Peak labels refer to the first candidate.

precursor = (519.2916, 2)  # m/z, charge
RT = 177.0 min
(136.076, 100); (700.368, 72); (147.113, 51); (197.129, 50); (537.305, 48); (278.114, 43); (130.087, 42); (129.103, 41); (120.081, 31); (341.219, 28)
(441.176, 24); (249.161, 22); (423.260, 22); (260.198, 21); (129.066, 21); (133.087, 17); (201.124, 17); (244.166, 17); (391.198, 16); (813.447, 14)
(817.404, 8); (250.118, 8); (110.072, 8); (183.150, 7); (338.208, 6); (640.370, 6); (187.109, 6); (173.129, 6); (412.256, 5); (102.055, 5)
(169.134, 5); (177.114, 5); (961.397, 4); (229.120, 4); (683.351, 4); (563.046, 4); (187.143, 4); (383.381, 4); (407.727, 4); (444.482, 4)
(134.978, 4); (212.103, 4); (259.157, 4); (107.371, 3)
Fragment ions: y1-H2O 129.103, y1-NH3 130.087, Imm-Y 136.076, y1 147.113, a2 197.129, int YN-CO 250.118, y2 260.198, int YN 278.114, b3 338.208, int LYN 391.198, y3 423.260, int YNY 441.176, y4 537.305, y5 700.368, y6 813.447
Peptide matches:
* [Gln->pyro-Glu]-QILYNYLK (99%)
Mods: cyclisation to pyroglutamate on the N-terminus
Theoretical neutral mass: 1036.5593 Da
Precursor mass error: +9.0 ppm
Matched intensity: 68%
From protein: Cingulin-like protein 1 (CGNL1, Q0VF96)
Protein's organism: Homo sapiens
Measured neutral mass: 1036.569 Da

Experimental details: The sample analysed here came from Homo sapiens. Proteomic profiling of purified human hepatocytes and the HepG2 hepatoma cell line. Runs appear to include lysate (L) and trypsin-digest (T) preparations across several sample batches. The digesting enzyme was trypsin. Spectra were acquired by HCD fragmentation.